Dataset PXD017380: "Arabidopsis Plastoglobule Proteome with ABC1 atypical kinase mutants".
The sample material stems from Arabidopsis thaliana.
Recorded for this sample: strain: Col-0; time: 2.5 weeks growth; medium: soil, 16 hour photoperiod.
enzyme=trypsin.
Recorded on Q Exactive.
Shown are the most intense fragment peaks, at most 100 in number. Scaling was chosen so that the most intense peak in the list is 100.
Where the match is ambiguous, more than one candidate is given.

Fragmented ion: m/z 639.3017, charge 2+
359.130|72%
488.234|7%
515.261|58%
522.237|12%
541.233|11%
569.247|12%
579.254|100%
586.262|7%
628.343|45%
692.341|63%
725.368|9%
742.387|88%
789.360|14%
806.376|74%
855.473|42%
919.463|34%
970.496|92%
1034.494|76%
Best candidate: GWDLNLGEM(ox)AR
Confidence in the match: firm, 99%
PTMs: oxidation on M9 | Chemical formula: C54H84N16O18S | Error: +1.4 ppm | Explained intensity: 88% | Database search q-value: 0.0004 | Residues the ladder does not order: G1-W2, E8-R11
Matched peaks:
522.237 → y4
579.254 → y5
692.341 → y6
806.376 → y7
919.463 → y8
1034.494 → y9
359.130 → b3
586.262 → b5
628.343 → y6-CH4SO
742.387 → y7-CH4SO
789.360 → y7-NH3
855.473 → y8-CH4SO
970.496 → y9-CH4SO